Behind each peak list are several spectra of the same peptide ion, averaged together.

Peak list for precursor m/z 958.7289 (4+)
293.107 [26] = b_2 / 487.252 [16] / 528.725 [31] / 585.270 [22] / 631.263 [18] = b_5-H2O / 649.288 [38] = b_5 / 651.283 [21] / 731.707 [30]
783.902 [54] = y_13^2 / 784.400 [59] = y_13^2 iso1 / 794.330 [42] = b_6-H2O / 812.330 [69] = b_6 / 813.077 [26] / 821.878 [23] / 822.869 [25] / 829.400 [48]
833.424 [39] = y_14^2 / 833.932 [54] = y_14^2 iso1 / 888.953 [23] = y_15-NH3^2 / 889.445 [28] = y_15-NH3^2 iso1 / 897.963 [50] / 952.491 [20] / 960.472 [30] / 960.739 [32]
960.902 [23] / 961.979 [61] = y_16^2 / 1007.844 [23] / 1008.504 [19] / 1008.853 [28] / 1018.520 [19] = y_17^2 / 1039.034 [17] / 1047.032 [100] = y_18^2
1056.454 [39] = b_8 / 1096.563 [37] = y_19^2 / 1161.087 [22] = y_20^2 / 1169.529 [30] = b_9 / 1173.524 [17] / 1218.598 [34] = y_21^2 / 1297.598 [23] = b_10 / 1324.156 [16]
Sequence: EYLQDYPFIQVDEVGLEQVPDVIHSYHIC(+57.02)VVK - 0.90
Chemical formula: C176H263N41O53S
Calculated monoisotopic mass: 3830.8866 Da
Explained intensity: 61%
Cleavages seen: 14 of 31
Residues the ladder does not order: E1-Y2, L3-D5, P7-F8, E17-Q18, P20-K32

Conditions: Biological source: Zea mays. Precursors were fragmented using CID.